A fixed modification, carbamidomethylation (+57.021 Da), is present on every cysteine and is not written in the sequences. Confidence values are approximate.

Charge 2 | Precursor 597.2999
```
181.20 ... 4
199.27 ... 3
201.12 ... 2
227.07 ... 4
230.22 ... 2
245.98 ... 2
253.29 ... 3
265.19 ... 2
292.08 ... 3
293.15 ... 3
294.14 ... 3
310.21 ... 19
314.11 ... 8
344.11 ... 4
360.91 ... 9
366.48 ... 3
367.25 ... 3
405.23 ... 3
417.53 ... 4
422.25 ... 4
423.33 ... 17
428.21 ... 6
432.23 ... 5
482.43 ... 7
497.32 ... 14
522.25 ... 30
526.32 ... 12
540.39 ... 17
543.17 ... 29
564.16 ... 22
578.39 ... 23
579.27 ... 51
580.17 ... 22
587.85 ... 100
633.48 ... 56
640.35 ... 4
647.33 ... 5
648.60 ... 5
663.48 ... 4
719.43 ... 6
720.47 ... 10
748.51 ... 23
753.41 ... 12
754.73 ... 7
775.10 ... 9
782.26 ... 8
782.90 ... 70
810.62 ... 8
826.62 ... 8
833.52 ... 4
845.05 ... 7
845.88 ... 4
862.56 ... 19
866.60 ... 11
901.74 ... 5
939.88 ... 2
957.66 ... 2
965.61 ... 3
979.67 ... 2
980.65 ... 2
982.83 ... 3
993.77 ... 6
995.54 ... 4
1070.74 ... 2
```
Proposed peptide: EAMNDPLLER(+6.02), 0.99
PTMs: a heavy SILAC label on R10 | Calculated monoisotopic mass: 1192.5854 Da | Backbone bonds with an ion: 7 of 9 | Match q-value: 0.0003 | From protein: ATP-dependent RNA helicase DHX15 (DHX15, O43143) | Position in protein: 244-253 | Taxon: Homo sapiens | Residues the ladder does not order: E1-A2, P6-L7
Marked peaks:
ion	m/z
y(1)	181.20
y(2)	310.21
y(3)	423.33
y(5)	633.48
y(6)	748.51
y(7)	862.56
y(8) 2+	497.32
b(2)	201.12
y(2)-NH3	293.15
y(3)-H2O	405.23
b(3)-H2O	314.11
b(4)-H2O	428.21
b(5)-H2O	543.17
b(6)-H2O	640.35
b(7)-H2O	753.41
b(8)-H2O	866.60
b(9)-H2O	995.54
parent-H2O 2+	587.85

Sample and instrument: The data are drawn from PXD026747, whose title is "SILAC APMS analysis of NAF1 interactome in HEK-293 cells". The sample was obtained from Homo sapiens. Affinity purification of GFP-tagged H/ACA RNP proteins (NAF1, NHP2, GAR1) from inducible HEK293 cells with SILAC labelling against control cells without the tagged protein. The aim is to map the interactome and the assembly intermediates of box H/ACA RNPs. Recorded for this sample: strain: Flp-In T-REx 293; material: cells; time: 3 h induction. Digestion was done with trypsin. Source instrument: LTQ Orbitrap Elite. Fragment masses are of low resolution, good to about 0.5 m/z.